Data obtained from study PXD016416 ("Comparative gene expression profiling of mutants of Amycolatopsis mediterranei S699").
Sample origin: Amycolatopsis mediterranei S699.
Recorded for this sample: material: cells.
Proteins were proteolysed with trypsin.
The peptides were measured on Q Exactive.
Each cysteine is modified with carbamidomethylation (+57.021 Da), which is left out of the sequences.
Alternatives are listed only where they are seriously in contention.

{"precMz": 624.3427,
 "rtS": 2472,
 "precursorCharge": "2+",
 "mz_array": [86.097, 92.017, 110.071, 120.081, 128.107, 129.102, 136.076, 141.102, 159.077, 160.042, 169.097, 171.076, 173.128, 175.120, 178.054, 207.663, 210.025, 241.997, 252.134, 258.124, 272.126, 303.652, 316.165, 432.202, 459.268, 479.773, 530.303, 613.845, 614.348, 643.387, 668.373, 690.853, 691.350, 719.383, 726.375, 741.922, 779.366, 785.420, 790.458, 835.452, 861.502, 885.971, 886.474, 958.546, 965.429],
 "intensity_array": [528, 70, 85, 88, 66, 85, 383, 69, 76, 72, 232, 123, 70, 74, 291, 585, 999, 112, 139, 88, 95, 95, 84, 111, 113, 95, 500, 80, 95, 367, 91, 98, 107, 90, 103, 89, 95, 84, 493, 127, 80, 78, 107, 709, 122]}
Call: TSTPAFLAAAAAR - 0.99
PTMs: none; Calculated mass: 1246.6670 Da; Intensity explained: 40%; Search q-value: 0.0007; Order taken from the database: T1-T3
Fragment ions:
mz,ion
958.546,y10
86.097,immonium L/I
530.303,y6
790.458,y8
643.387,y7
171.076,b2-H2O
459.268,y5
479.773,y10++
272.126,b3-H2O
120.081,immonium F
316.165,internal-PAF
861.502,y9
175.120,y1